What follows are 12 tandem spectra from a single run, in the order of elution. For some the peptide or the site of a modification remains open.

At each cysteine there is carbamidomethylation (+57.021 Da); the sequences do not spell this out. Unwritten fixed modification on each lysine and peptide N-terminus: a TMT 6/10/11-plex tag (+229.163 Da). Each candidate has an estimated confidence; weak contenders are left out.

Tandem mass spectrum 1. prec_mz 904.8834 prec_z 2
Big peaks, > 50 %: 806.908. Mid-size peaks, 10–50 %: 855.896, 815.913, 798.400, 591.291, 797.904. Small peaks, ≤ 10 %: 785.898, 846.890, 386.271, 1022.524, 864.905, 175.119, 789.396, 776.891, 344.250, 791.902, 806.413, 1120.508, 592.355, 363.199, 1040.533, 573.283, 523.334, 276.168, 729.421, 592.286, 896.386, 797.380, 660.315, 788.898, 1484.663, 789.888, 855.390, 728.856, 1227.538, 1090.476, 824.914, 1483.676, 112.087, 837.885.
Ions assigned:
  175.119 y1 +R
  276.168 y2 +T
  363.199 y3 +S
  591.291 y5 +PM
  386.271 b1 +R
  523.334 b2 +H
  573.283 y5-H2O
  660.315 y6-H3PO4
  797.380 y7-H3PO4
  592.355 b3-H3PO4
  1120.508 b7-H3PO4
  855.896 p-H3PO4²⁺
  112.087 Imm-R-NH3
Matches:
- RHS(ph)HSHS(ph)PMSTR [85%]
- RHSHS(ph)HS(ph)PMSTR [10%]

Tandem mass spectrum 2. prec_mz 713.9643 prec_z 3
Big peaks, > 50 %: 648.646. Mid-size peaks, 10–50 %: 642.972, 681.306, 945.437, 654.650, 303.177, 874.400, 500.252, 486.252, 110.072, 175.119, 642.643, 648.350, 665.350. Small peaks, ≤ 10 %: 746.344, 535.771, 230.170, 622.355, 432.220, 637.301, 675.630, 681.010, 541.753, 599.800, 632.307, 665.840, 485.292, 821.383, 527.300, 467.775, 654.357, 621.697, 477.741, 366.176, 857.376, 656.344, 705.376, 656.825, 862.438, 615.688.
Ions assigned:
  175.119 y1 +R
  303.177 y2 +Q
  432.220 y3 +E
  746.344 y6 +NAE
  874.400 y7 +Q
  945.437 y8 +A
  541.753 y9²⁺ +H
  857.376 y7-NH3
  485.292 b3-H3PO4
  622.355 b4-H3PO4
  681.306 p-H3PO4³⁺
  110.072 Imm-H
  230.170 tag ion
Matches:
- S(ph)VSHGS(ph)NHAQNAEEQR [55%]
- SVS(ph)HGS(ph)NHAQNAEEQR [45%]

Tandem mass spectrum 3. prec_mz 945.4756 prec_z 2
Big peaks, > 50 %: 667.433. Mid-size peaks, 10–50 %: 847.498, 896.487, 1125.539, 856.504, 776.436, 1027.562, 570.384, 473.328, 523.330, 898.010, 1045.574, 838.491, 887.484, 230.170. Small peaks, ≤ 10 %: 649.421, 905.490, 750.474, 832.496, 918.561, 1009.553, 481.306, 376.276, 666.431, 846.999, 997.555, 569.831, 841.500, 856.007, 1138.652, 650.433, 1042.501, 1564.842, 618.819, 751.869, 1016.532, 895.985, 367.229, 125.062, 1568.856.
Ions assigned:
  376.276 y1 +K
  473.328 y2 +P
  570.384 y3 +P
  667.433 y4 +P
  1016.532 y7 +PAT(ph)
  367.229 b1 +H
  523.330 b2 +R
  1042.501 b7
  649.421 y4-H2O
  750.474 y5-H3PO4
  918.561 y7-H3PO4
  776.436 b5-H3PO4
  1125.539 b8-H3PO4
  896.487 p-H3PO4²⁺
  230.170 tag ion
Matches:
- HRPSS(ph)PAT(ph)PPPK [85%]
- HRPS(ph)SPAT(ph)PPPK [15%]

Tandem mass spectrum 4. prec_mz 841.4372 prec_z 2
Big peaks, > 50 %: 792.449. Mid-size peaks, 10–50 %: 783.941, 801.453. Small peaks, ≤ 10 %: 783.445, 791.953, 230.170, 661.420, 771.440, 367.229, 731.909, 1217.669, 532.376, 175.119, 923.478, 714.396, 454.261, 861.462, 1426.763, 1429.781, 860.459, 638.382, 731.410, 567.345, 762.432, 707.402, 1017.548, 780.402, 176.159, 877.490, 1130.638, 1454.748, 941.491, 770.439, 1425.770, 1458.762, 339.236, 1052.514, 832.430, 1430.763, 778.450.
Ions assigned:
  175.119 y1 +R
  532.376 y2 +K
  661.420 y3 +E
  877.490 y5 +TD
  367.229 b1 +H
  454.261 b2 +S
  567.345 b3 +L
  638.382 b4 +A
  860.459 y5-NH3
  1017.548 y7-H3PO4
  1130.638 y8-H3PO4
  1217.669 y9-H3PO4
  707.402 b5-H3PO4
  923.478 b7-H3PO4
  1052.514 b8-H3PO4
  339.236 a1
  792.449 p-H3PO4²⁺
  832.430 p-H2O²⁺
  230.170 tag ion
  861.462 y5-NH3 13C
Matches:
- HSLAS(ph)TDEKR [98%]

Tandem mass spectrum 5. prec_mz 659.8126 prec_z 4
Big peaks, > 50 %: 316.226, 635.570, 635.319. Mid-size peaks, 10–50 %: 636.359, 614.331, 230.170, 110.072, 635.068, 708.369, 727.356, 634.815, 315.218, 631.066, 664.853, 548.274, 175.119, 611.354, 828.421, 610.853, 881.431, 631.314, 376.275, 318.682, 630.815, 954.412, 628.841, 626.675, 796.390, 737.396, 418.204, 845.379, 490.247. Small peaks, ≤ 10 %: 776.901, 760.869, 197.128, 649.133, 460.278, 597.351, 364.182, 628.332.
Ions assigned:
  376.275 y1 +K
  316.226 y3²⁺ +VR
  460.278 b2 +VM
  548.274 y7-H2O²⁺
  614.331 y9-H3PO4²⁺
  664.853 y10-H3PO4²⁺
  708.369 y11-H3PO4²⁺
  776.901 y12-H3PO4²⁺
  954.412 b15-H3PO4²⁺
  635.319 p-H3PO4⁴⁺
  110.072 Imm-H
  230.170 tag ion
  635.570 p-H3PO4⁴⁺ 13C
Matches:
- VMHTQCHSTPDS(ph)AEDVRK [70%]
- VMHTQCHST(ph)PDSAEDVRK [15%]

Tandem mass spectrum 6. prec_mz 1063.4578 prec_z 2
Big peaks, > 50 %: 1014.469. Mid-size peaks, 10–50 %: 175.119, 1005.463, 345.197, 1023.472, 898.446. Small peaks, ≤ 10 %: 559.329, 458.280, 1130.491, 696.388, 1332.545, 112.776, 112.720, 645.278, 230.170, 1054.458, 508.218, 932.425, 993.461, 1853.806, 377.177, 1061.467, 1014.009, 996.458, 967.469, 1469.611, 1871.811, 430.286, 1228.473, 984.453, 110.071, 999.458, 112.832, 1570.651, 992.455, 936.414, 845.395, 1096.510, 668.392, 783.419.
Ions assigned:
  175.119 y1 +R
  377.177 y3 +SD
  508.218 y4 +M
  645.278 y5 +H
  845.395 y7 +SL
  932.425 y8 +S
  1061.467 y9 +E
  1228.473 y10 +S(ph)
  345.197 b1 +D
  458.280 b2 +L
  559.329 b3 +T
  696.388 b4 +H
  783.419 b5 +S
  898.446 b6 +D
  1130.491 y10-H3PO4
  1332.545 y12-H3PO4
  1469.611 y13-H3PO4
  1570.651 y14-H3PO4
  967.469 b7-H3PO4
  1096.510 b8-H3PO4
  1853.806 b15-H3PO4
  430.286 a2
  668.392 a4
  1014.469 p-H3PO4²⁺
  1054.458 p-H2O²⁺
  110.071 Imm-H
  230.170 tag ion
Matches:
- DLTHSDS(ph)ESSLHMSDR [99%]

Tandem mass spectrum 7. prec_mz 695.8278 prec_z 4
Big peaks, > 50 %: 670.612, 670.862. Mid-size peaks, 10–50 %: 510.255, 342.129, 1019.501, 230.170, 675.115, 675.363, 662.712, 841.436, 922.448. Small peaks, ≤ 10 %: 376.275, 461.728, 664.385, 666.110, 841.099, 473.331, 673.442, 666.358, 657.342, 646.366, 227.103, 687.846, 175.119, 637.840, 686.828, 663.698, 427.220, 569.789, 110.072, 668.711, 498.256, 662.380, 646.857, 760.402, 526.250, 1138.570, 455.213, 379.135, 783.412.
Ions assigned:
  175.119 y1 +R
  922.448 y9
  461.728 y9²⁺
  1019.501 y10 +P
  510.255 y10²⁺
  1138.570 b9-H3PO4
  569.789 b9-H3PO4²⁺
  110.072 Imm-H
  230.170 tag ion
Matches:
- HS(ph)LSSESQAPEDIAPPGSSPHANR [20%]
- HSLSS(ph)ESQAPEDIAPPGSSPHANR [15%]
- HSLS(ph)SESQAPEDIAPPGSSPHANR [15%]
- HSLSSES(ph)QAPEDIAPPGSSPHANR [10%]

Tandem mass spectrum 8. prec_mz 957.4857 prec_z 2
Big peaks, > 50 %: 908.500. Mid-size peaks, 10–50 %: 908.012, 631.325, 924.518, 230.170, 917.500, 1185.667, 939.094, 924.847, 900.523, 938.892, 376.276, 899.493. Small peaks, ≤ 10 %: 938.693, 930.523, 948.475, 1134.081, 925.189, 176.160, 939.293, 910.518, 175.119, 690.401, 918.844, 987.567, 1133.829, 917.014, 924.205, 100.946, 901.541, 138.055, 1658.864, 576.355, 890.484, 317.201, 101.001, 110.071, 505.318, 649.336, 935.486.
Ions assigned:
  376.276 y1 +K
  505.318 y2 +E
  576.355 y3 +A
  690.401 y4 +N
  987.567 y7 +SPI
  1185.667 y9 +PT
  317.201 b1 +S
  631.325 b5-H3PO4
  908.500 p-H3PO4²⁺
  948.475 p-H2O²⁺
  230.170 tag ion
Matches:
- SSTGS(ph)PTSPINAEK [80%]
- SS(ph)TGSPTSPINAEK [10%]
- SST(ph)GSPTSPINAEK [5%]

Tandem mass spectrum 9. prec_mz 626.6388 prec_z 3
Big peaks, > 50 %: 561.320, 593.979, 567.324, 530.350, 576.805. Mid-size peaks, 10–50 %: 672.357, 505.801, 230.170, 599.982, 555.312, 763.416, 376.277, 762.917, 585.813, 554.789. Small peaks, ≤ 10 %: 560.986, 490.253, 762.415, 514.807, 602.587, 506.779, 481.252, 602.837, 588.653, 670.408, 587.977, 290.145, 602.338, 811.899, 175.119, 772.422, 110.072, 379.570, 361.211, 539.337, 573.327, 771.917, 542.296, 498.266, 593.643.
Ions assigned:
  376.277 y1 +K
  530.350 y3 +PG
  554.789 y8²⁺
  361.211 b1 +M
  490.253 b2 +E
  670.408 y5-H3PO4
  505.801 y8-H3PO4²⁺
  672.357 b4-H3PO4
  506.779 b7-H3PO4²⁺
  542.296 b8-H3PO4²⁺
  593.979 p-H3PO4³⁺
  230.170 tag ion
Matches:
- MELS(ph)PSRAS(ph)PGK [98%]

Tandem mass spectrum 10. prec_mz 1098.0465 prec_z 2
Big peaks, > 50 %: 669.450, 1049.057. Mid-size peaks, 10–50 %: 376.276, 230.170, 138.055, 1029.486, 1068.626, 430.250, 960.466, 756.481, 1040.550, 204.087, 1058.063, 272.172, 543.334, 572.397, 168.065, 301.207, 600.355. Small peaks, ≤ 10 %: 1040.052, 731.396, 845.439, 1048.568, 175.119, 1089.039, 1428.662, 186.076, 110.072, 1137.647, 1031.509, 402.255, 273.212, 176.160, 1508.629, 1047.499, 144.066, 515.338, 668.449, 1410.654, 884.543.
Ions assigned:
  376.276 y1 +K
  572.397 y3 +PV
  669.450 y4 +P
  756.481 y5 +S
  884.543 y6 +Q
  1068.626 y8 +PS
  301.207 b1 +A
  430.250 b2 +E
  543.334 b3 +L
  600.355 b4 +G
  731.396 b5 +M
  845.439 b6 +N
  960.466 b7 +D
  1137.647 y9-H3PO4
  1029.486 b8-H3PO4
  1428.662 b12-H3PO4
  1508.629 b12-H2O
  273.212 a1
  402.255 a2
  515.338 a3
  1049.057 p-H3PO4²⁺
  1089.039 p-H2O²⁺
  230.170 tag ion
Matches:
- AELGMNDS(ph)PSQSPPVK [95%]
- AELGMNDSPS(ph)QSPPVK [5%]

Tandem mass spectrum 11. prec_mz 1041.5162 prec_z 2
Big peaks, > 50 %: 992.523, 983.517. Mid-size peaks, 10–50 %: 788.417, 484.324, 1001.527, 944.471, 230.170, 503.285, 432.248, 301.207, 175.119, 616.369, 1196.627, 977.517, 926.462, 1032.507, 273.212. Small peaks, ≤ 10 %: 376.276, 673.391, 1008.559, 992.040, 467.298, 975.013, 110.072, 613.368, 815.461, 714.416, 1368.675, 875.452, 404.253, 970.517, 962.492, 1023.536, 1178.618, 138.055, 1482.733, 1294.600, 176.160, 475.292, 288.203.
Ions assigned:
  175.119 y1 +R
  288.203 y2 +L
  484.324 y4 +PV
  613.368 y5 +E
  714.416 y6 +T
  815.461 y7 +T
  1294.600 y11
  301.207 b1 +A
  432.248 b2 +M
  503.285 b3 +A
  616.369 b4 +L
  673.391 b5 +G
  788.417 b6 +D
  875.452 b7 +S
  467.298 y4-NH3
  1196.627 y11-H3PO4
  1368.675 y13-H3PO4
  944.471 b8-H3PO4
  273.212 a1
  404.253 a2
  475.292 a3
  992.523 p-H3PO4²⁺
  1032.507 p-H2O²⁺
  230.170 tag ion
Matches:
- AMALGDSS(ph)PQTTEPVLR [95%]

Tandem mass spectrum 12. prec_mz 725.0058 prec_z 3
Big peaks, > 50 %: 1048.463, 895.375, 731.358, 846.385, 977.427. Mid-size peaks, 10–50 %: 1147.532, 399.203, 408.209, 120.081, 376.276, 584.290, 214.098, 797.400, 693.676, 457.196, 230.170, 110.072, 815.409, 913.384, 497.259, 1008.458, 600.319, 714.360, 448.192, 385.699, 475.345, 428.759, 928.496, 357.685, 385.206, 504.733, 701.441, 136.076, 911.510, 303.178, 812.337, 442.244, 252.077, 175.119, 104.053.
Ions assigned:
  175.119 y1 +R
  303.178 y3 +AG
  497.259 y5 +GH
  584.290 y6 +S
  731.358 y7 +F
  846.385 y8 +D
  977.427 y9 +M
  1048.463 y10 +A
  1147.532 y11 +V
  812.337 b5
  913.384 b6 +T
  600.319 b4-H3PO4
  714.360 b5-H3PO4
  815.409 b6-H3PO4
  895.375 b6-H2O
  928.496 b7-H3PO4
  1008.458 b7-H2O
  104.053 Imm-M
  110.072 Imm-H
  120.081 Imm-F
  230.170 tag ion
Matches:
- SVS(ph)DNTLVAMDFSGHAGR [60%]
- S(ph)VSDNTLVAMDFSGHAGR [40%]

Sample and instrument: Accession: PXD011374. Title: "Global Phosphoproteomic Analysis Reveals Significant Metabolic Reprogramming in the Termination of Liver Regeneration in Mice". The sample was obtained from Mus musculus. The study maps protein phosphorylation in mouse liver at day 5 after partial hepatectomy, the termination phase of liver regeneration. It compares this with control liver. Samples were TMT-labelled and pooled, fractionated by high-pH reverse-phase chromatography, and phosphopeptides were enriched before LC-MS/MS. Digestion of the proteins employed trypsin. Which instrument and fragmentation? Q Exactive Plus and HCD.